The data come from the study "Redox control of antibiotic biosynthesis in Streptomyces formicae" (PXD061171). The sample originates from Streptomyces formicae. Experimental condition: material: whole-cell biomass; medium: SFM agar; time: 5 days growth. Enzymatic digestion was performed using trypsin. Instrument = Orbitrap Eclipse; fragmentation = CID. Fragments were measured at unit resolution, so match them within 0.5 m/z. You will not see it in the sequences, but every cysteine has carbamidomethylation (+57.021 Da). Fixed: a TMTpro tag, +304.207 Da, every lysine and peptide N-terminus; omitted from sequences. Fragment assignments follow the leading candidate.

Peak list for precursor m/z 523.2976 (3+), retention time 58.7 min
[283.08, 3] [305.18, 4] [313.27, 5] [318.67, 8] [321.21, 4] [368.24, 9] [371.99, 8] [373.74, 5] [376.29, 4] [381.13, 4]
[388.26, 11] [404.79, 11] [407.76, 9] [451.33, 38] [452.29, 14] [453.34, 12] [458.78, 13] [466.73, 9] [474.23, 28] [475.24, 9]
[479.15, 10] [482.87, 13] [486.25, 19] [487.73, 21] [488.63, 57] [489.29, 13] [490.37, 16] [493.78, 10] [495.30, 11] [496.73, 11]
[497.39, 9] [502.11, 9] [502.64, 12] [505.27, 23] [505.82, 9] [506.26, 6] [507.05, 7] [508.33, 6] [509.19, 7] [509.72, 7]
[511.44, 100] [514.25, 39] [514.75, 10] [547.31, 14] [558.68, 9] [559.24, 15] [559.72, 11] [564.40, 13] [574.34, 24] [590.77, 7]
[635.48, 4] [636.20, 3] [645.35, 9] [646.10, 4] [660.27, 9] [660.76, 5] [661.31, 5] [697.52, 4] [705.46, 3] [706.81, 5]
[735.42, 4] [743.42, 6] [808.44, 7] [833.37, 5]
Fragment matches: y(3)+ +NVR 388.26; y(5)+ +VS 574.34; y(6)+ +A 645.35; y(7)++ +T 373.74; y(8)+ +S 833.37; y(9)++ +V 466.73; b(1)+ +A 376.29; b(4)+ +YPV 735.42; b(8)++ 547.31; b(11)++ +SNV 697.52; b(7)-H2O++ 488.63; a(2)+ 511.44
Peptide: AYPVSTAVSNVR, high, 99%
Elemental formula: C63[13C]7H115N17[15N]2O21; Calculated mass: 1566.8690 Da; Precursor error: +1.2 ppm; Share of listed intensity explained: 31%; Cleavages seen: 9 of 11; Neutral mass: 1566.871 Da